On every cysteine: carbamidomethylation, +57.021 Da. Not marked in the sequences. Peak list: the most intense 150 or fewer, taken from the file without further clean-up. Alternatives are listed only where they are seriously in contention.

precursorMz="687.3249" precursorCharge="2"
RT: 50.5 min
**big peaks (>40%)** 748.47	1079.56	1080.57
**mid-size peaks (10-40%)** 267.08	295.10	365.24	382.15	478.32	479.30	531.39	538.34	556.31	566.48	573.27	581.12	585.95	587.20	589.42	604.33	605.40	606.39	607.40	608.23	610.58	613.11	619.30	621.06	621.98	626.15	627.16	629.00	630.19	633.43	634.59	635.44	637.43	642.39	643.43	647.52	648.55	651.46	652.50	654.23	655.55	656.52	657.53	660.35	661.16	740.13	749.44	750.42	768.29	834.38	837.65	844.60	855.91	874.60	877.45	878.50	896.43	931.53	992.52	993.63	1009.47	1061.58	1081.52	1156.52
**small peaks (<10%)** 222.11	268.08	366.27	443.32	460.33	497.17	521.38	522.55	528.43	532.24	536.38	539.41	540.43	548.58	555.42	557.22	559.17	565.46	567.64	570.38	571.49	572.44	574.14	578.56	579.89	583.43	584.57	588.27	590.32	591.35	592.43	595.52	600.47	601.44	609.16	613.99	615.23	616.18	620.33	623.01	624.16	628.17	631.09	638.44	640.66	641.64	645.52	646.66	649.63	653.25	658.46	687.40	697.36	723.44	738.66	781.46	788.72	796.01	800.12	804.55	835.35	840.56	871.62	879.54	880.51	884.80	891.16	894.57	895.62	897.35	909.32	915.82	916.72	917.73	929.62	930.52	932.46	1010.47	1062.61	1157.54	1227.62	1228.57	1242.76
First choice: MYSDEAAQIFAK [0.99]
PTMs: none
Precursor error: +1.4 ppm
Backbone bonds with an ion: 11 of 11
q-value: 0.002
Termini: one end was not made by the enzyme
Residues whose order the peaks leave open: none
Assignments:
* 365.24 = y3+ +FAK
* 478.32 = y4+ +I
* 606.39 = y5+ +Q
* 748.47 = y7+ +AA
* 877.45 = y8+ +E
* 992.52 = y9+ +D
* 1079.56 = y10+ +S
* 1242.76 = y11+ +Y
* 621.98 = y11++
* 295.10 = b2+ +MY
* 382.15 = b3+ +S
* 497.17 = b4+ +D
* 626.15 = b5+ +E
* 697.36 = b6+ +A
* 768.29 = b7+ +A
* 896.43 = b8+ +Q
* 1009.47 = b9+ +I
* 1156.52 = b10+ +F
* 1227.62 = b11+ +A
* 460.33 = y4-H2O+
* 660.35 = y6-NH3+
* 1061.58 = y10-H2O+
* 267.08 = a2+
* 366.27 = y3+ iso1
* 607.40 = y5+ iso1
* 749.44 = y7+ iso1
* 878.50 = y8+ iso1
* 897.35 = b8+ iso1
* 993.63 = y9+ iso1
* 1010.47 = b9+ iso1
* 1062.61 = y10-H2O+ iso1
* 1080.57 = y10+ iso1
* 1157.54 = b10+ iso1
* 1228.57 = b11+ iso1

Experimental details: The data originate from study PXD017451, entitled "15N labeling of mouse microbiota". Sample details: organism: Mus musculus gut microbiota; material: stool; treatment: 15N-labelled diet; mixture: labelled sample plus unlabelled day 0 reference. The peptides come from proteins digested with trypsin. Spectra were recorded on LTQ Orbitrap Elite using CID fragmentation. Expect fragment mass errors of up to 0.5 m/z.